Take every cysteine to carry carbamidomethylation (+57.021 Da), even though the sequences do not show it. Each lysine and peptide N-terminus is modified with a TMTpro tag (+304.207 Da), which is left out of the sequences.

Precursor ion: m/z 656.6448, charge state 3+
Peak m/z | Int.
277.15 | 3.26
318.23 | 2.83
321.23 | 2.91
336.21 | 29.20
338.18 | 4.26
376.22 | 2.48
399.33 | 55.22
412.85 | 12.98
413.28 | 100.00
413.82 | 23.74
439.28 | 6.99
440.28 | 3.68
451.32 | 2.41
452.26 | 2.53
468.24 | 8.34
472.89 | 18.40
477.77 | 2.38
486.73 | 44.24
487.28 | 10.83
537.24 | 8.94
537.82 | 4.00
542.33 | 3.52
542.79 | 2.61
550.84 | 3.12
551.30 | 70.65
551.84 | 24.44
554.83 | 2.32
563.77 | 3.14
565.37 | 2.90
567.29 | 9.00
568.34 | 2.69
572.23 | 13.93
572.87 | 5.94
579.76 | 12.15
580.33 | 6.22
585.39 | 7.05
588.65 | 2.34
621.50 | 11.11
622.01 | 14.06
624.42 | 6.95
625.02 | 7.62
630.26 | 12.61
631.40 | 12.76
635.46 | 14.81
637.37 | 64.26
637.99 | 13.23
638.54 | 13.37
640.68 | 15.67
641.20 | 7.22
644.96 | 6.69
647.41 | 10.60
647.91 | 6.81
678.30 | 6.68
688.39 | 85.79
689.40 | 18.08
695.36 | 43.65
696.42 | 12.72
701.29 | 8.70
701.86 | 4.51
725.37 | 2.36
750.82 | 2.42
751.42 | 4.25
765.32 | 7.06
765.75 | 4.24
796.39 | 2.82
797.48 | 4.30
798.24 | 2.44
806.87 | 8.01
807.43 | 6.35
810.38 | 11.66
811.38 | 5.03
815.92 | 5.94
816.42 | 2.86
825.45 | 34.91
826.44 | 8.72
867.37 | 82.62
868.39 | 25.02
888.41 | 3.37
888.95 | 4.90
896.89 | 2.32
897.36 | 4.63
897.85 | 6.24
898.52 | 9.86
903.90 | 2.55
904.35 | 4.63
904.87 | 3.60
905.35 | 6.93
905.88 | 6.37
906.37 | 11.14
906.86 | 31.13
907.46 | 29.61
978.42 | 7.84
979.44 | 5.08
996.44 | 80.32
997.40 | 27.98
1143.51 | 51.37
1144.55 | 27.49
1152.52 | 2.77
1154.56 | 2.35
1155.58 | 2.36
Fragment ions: y2 +YR = 338.18 | y3 +T = 439.28 | y4 +Q = 567.29 | y5 +Q = 695.36 | y6 +D = 810.38 | y7 +G = 867.37 | y8 +E = 996.44 | y9 +F = 1143.51 | y9^2 = 572.23 | y10^2 +H = 640.68 | y12^2 +YG = 750.82 | b1 +Y = 468.24 | b2 +Y = 631.40 | b3 +G = 688.39 | b4 +H = 825.45 | b4^2 = 413.28 | b5^2 +F = 486.73 | b6^2 +E = 551.30 | b7^2 +G = 579.76 | b8^2 +D = 637.37 | b9^2 +Q = 701.29 | b10^2 +Q = 765.32 | b11^2 +T = 815.92 | b12^2 +Y = 897.36 | y5-NH3 = 678.30 | b11-H2O^2 = 806.87 | y4+i = 568.34 | b3+i = 689.40 | y5+i = 696.42 | y6+i = 811.38 | b4+i = 826.44 | y7+i = 868.39 | y8+i = 997.40 | y9+i = 1144.55
Proposed sequence: YYGHFEGDQQTYR (confidence 0.99)
Modifications: only the fixed ones
Molecular formula: C83[13C]7H123N21[15N]2O27
Precursor error: -0.4 ppm
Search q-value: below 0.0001
Protein's organism: Streptomyces formicae

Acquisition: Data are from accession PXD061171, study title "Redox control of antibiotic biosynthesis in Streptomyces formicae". Source species: Streptomyces formicae. Conditions of this sample: material: whole-cell biomass; medium: SFM agar; time: 5 days growth. The protease here was trypsin. Instrument: Orbitrap Eclipse; fragmentation: CID. Fragment tolerance: 0.5 m/z.